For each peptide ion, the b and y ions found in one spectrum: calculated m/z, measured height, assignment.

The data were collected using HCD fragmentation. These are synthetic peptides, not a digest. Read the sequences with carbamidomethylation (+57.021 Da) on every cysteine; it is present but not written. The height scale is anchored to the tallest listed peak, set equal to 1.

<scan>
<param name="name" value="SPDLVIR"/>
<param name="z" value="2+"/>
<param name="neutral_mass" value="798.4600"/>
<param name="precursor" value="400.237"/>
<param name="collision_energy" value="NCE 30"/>
<mz_array>175.119 185.092 288.203 300.119 356.721 387.271 413.203 500.355 512.271 615.382 625.356 712.435</mz_array>
<intensity_array>0.20 0.21 0.15 0.18 0.78 0.33 0.02 0.49 0.02 1.00 0.02 0.11</intensity_array>
<assignment>"y1" "b2" "y2" "b3" "y6^2" "y3" "b4" "y4" "b5" "y5" "b6" "y6"</assignment>
</scan>

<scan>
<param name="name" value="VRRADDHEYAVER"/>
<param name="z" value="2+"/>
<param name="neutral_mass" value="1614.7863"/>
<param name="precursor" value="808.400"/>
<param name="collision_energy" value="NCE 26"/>
<mz_array>175.119 598.342 713.369 903.432 1018.459</mz_array>
<intensity_array>0.33 0.67 0.67 1.00 0.67</intensity_array>
<assignment>"y1" "b5" "b6" "y7" "y8"</assignment>
</scan>

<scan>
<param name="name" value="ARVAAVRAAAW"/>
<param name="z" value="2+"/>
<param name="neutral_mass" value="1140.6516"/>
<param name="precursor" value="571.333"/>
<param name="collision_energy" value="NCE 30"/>
<mz_array>205.097 228.146 276.134 327.214 362.732 398.251 433.770 469.288 535.815 568.357 574.310 673.378 744.415 815.452 914.521</mz_array>
<intensity_array>0.83 0.44 0.43 0.12 0.36 0.09 0.21 0.75 0.08 0.14 0.18 0.19 0.31 0.64 1.00</intensity_array>
<assignment>"y1" "b2" "y2" "b3" "b7^2" "b4" "b9^2" "b5" "y10^2" "b6" "y5" "y6" "y7" "y8" "y9"</assignment>
</scan>

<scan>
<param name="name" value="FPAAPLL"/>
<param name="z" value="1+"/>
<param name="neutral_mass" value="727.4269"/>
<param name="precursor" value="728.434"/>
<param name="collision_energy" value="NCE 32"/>
<mz_array>245.128 245.186 316.166 342.239 387.203 413.276 484.255 581.366 597.340</mz_array>
<intensity_array>0.24 0.11 0.49 1.00 0.63 0.19 0.06 0.12 0.13</intensity_array>
<assignment>"b2" "y2" "b3" "y3" "b4" "y4" "b5" "y6" "b6"</assignment>
</scan>

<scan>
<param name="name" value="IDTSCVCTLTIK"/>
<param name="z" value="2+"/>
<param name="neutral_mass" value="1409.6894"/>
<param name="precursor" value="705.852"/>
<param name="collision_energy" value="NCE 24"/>
<mz_array>147.113 229.118 260.197 330.166 361.245 417.198 474.329 497.757 541.273 575.376 577.229 591.797 649.310 676.297 735.407 834.475 994.506 1050.459 1081.538 1151.507 1182.586 1297.613</mz_array>
<intensity_array>0.35 0.83 0.27 0.37 0.40 0.11 0.14 0.19 0.16 0.23 0.11 0.92 0.25 0.24 1.00 0.75 0.81 0.09 0.73 0.07 0.74 0.51</intensity_array>
<assignment>"y1" "b2" "y2" "b3" "y3" "b4" "y4" "y8^2" "y9^2" "y5" "b5" "y10^2" "y11^2" "b6" "y6" "y7" "y8" "b9" "y9" "b10" "y10" "y11"</assignment>
</scan>

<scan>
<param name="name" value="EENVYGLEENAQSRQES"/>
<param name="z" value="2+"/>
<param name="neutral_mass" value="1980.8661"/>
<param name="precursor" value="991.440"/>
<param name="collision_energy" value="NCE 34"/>
<mz_array>259.092 363.151 373.135 472.204 519.252 606.284 635.267 692.289 734.343 805.373 919.423 1048.465 1177.501 1290.592 1347.614 1510.677 1609.745 1723.788</mz_array>
<intensity_array>0.38 0.02 0.73 0.23 0.10 0.27 0.03 0.02 0.17 0.26 0.34 0.40 0.58 0.18 1.00 0.71 0.06 0.02</intensity_array>
<assignment>"b2" "y3" "b3" "b4" "y4" "y5" "b5" "b6" "y6" "b7" "y8" "y9" "b10" "y11" "y12" "y13" "y14" "y15"</assignment>
</scan>

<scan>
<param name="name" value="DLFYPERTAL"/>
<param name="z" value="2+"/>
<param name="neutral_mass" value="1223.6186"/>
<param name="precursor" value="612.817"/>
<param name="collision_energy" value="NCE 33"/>
<mz_array>132.102 229.118 343.695 376.187 425.227 460.288 589.330 686.383 849.446 996.515 1093.531</mz_array>
<intensity_array>0.01 0.34 0.13 0.16 0.02 0.04 0.03 1.00 0.39 0.19 0.01</intensity_array>
<assignment>"y1" "b2" "y6^2" "b3" "y7^2" "y4" "y5" "y6" "y7" "y8" "b9"</assignment>
</scan>

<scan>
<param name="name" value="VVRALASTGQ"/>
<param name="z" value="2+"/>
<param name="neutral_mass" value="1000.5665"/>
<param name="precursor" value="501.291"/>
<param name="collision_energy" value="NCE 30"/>
<mz_array>147.076 199.144 204.098 305.146 355.245 392.178 399.745 426.282 428.256 463.215 539.366 610.404 697.436 798.483 803.437 855.505 902.505</mz_array>
<intensity_array>1.00 0.03 0.66 0.16 0.05 0.09 0.01 0.04 0.02 0.05 0.22 0.47 0.36 0.52 0.11 0.72 0.03</intensity_array>
<assignment>"y1" "b2" "y2" "y3" "b3" "y4" "b8^2" "b4" "b9^2" "y5" "b5" "b6" "b7" "b8" "y8" "b9" "y9"</assignment>
</scan>

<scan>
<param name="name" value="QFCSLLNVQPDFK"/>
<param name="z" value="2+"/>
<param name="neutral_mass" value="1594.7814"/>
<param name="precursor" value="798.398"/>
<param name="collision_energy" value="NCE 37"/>
<mz_array>147.113 276.134 294.181 409.208 436.165 506.261 523.197 634.320 733.388 847.431 960.515 1073.599 1160.631 1320.662</mz_array>
<intensity_array>0.14 0.13 0.77 0.15 0.08 1.00 0.01 0.04 0.05 0.09 0.07 0.02 0.03 0.02</intensity_array>
<assignment>"y1" "b2" "y2" "y3" "b3" "y4" "b4" "y5" "y6" "y7" "y8" "y9" "y10" "y11"</assignment>
</scan>

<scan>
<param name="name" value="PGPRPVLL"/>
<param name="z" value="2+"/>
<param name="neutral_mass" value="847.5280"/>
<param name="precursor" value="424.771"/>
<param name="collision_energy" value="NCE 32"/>
<mz_array>132.102 155.081 204.621 245.186 253.148 302.682 347.734 359.224 408.235 505.288 597.408 604.357 694.461 717.441 751.482</mz_array>
<intensity_array>0.35 0.18 0.04 0.14 0.17 0.41 0.02 0.08 0.15 0.03 0.03 1.00 0.43 0.39 0.87</intensity_array>
<assignment>"y1" "b2" "b4^2" "y2" "b5^2" "b6^2" "y6^2" "b7^2" "b4" "b5" "y5" "b6" "y6" "b7" "y7"</assignment>
</scan>

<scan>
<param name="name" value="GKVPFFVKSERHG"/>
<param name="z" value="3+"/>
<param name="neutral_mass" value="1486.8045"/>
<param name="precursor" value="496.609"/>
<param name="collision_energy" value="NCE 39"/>
<mz_array>186.124 213.098 285.192 357.188 369.199 406.722 480.257 498.242 529.313 553.791 585.274 602.317 651.851 713.369 812.437 959.506 1106.574</mz_array>
<intensity_array>0.88 0.20 0.45 0.11 0.16 0.06 0.22 0.10 0.04 0.23 0.78 0.39 0.06 1.00 0.54 0.58 0.26</intensity_array>
<assignment>"b2" "y2" "b3" "y6^2" "y3" "y7^2" "y8^2" "y4" "b5" "y9^2" "y5" "y10^2" "y11^2" "y6" "y7" "y8" "y9"</assignment>
</scan>

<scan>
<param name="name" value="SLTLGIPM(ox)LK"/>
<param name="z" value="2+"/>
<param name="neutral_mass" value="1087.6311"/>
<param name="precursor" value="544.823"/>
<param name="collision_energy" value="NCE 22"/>
<mz_array>147.113 201.123 260.197 302.171 394.241 415.255 444.765 472.277 501.307 504.285 585.361 617.369 674.391 787.475 888.522</mz_array>
<intensity_array>0.03 0.37 0.01 0.38 0.02 0.09 0.46 0.08 0.02 0.58 0.09 0.12 1.00 0.31 0.40</intensity_array>
<assignment>"y1" "b2" "y2" "b3" "y7^2" "b4" "y8^2" "b5" "y9^2" "y4" "b6" "y5" "y6" "y7" "y8"</assignment>
</scan>

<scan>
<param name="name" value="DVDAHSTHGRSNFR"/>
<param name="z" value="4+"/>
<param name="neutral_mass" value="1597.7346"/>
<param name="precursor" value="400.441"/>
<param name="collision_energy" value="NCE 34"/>
<mz_array>175.119 215.103 291.819 354.513 368.696 400.199 423.878 437.226 462.220 487.749 495.243 523.262 531.265 599.795 635.313 692.827</mz_array>
<intensity_array>0.08 0.06 0.02 0.01 0.09 0.60 0.15 0.13 0.44 0.19 0.02 0.07 1.00 0.22 0.03 0.02</intensity_array>
<assignment>"y1" "b2" "y7^3" "y9^3" "y6^2" "y10^3" "y11^3" "y7^2" "y12^3" "y8^2" "y13^3" "y4" "y9^2" "y10^2" "y11^2" "y12^2"</assignment>
</scan>